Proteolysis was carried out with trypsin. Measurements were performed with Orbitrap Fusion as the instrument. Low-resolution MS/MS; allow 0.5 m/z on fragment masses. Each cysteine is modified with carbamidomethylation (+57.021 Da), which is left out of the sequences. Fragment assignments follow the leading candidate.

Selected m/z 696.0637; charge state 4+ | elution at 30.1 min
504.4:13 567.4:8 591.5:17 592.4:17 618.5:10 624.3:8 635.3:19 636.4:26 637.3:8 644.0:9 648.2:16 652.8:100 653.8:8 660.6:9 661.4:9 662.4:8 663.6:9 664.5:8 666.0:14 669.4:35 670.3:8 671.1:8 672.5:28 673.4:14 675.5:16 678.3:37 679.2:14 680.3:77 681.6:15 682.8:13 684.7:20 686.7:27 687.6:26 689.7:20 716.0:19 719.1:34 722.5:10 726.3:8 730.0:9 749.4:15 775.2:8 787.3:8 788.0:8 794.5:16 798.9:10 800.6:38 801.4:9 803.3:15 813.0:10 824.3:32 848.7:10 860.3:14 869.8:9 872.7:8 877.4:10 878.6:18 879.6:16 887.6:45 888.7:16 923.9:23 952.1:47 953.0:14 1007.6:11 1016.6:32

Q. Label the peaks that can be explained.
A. 567.4 = y(5) | 672.5 = b(12)^2 | 730.0 = b(13)^2 | 787.3 = b(7) | 803.3 = b(14)^2 | 813.0 = y(14)^2 | 824.3 = y(21)^3 | 877.4 = y(15)^2

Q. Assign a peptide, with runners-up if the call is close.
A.
- SSHFEQAIKEGEDM(ox)ITEEHFGSEK (0.99)

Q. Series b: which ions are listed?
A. b7, b12, b13 and b14.

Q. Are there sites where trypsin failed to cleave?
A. Total missed: 1 (after K9).